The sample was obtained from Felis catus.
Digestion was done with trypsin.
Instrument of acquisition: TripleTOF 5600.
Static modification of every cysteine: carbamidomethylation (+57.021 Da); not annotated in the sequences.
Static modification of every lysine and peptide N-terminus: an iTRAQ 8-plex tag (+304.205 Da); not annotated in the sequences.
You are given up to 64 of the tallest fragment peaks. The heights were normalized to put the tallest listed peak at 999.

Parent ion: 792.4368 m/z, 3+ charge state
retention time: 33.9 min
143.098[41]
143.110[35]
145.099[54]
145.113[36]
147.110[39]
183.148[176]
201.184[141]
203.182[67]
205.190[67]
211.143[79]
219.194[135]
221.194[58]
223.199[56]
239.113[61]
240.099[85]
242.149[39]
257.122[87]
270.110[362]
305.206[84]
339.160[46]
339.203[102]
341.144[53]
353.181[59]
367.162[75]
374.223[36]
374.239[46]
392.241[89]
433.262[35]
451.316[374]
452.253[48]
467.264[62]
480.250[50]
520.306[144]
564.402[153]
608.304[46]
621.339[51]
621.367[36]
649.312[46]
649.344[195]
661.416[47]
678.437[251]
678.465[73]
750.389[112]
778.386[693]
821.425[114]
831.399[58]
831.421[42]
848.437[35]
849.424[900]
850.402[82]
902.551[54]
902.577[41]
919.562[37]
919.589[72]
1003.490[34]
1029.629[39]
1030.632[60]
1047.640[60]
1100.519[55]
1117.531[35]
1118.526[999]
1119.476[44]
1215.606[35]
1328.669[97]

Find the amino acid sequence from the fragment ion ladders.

Given a precursor m/z of 792.4368 and a charge of 3+, the neutral mass equals 2374.289 Da.

y ladder from the C-terminus, baseline water + proton = 19.018:
y1 451.316: +432.298 = K(+304.21)
y2 564.402: +113.086 = L/I
y3 678.437: +114.035 = N
y5 919.589: +241.152 = a gap that fits L/I + Q (order open)
y6 1047.640: +128.051 = Q
MH+ exceeds the last y ion by 1327.66, corresponding to a gap that this step does not resolve

b series, N-terminal residue first, counted from a proton (1.007):
b1 392.241: +391.234 = S with the terminal +304.21
b2 520.306: +128.065 = Q
b3 649.344: +129.038 = E
b4 778.386: +129.042 = E
b5 849.424: +71.038 = A
b7 1003.490: +154.066 = a gap that fits G + P (order open)
b8 1118.526: +115.036 = D
b10 1328.669: +210.143 = a gap that fits L/I + P (order open)

The steps fix SQEEA[154.066 Da]D[210.143 Da]Q[241.152 Da]NLK, where a mass stands for residues that they leave open. L stands for leucine or isoleucine, which have the same mass.

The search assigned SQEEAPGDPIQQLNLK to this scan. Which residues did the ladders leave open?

- PG: calculated 154.074, observed 154.066
- PI: calculated 210.137, observed 210.143
- QL: calculated 241.143, observed 241.152
Its calculated mass is 2374.295 Da, and the precursor gives 2374.289.

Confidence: 0.99
What each peak is:
mz,ion
1118.526,b8
849.424,b5
778.386,b4
451.316,y1
270.110,PGD internal
678.437,y3
649.344,b3
183.148,PI-CO internal
564.402,y2
520.306,b2
821.425,a5
750.389,a4
339.203,PIQ internal
1328.669,b10
392.241,b1
257.122,QQ internal
211.143,PI internal
367.162,PGDP internal
919.589,y5
1030.632,y6-NH3
1047.640,y6
1100.519,b8-H2O
902.551,y5-NH3
341.144,APGD internal
621.339,a3
661.416,y3-NH3
608.304,PGDPIQ internal
831.421,b5-H2O
242.149,IQ internal
1003.490,b7